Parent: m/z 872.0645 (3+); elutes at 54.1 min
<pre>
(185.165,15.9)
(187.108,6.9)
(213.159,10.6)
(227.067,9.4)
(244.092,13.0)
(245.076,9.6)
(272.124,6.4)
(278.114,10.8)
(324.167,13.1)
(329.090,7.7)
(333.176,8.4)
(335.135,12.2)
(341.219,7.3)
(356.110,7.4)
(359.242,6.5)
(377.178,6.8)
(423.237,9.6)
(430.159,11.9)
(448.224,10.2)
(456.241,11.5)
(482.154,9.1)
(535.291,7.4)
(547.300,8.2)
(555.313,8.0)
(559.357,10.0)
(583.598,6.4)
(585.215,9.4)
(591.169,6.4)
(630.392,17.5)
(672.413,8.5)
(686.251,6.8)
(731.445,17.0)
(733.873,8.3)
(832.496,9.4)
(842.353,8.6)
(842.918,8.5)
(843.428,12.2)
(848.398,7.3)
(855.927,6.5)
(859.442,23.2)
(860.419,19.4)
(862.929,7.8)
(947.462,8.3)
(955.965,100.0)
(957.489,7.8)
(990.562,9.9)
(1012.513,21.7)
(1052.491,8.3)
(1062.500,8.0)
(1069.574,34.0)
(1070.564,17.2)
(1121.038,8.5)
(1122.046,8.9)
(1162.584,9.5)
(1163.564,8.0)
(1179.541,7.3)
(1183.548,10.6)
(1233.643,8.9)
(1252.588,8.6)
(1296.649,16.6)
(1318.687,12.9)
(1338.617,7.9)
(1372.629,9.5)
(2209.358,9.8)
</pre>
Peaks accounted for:
mz,ion
547.300,y(4)
859.442,y(7)
1069.574,y(9)
535.291,y(9)²⁺
842.918,y(15)²⁺
955.965,y(17)²⁺
1012.513,y(18)²⁺
1121.038,y(20)²⁺
245.076,b(2)
591.169,b(5)
947.462,y(17)-NH3²⁺
227.067,b(2)-H2O
356.110,b(3)-H2O
686.251,b(6)-H2O
244.092,int(EGG)
585.215,int(PEGGED)
Top hit: EDEGC(+57.02)LPEGGEDEKPLPSQPFQR
P(correct): 90%
Mods: carbamidomethylation on C5 | Monoisotopic mass: 2613.1653 Da | Backbone bonds with an ion: 8 of 22 | Source protein: Potassium voltage-gated channel subfamily A member 6 (Kcna6, Q61923) | Protein's organism: Mus musculus | Residues whose order the peaks leave open: E1-D2, G4-C5, P7-E8, G9-K14, P15-L16, P17-Q19, P20-R23

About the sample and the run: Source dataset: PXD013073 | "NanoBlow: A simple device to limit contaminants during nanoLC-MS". The material is from Mus musculus. Recorded for this sample: material: brain tryptic digest; dose: 100 ng peptide injected. Cleaved with trypsin. Spectra were acquired by HCD fragmentation; the instrument was Q Exactive.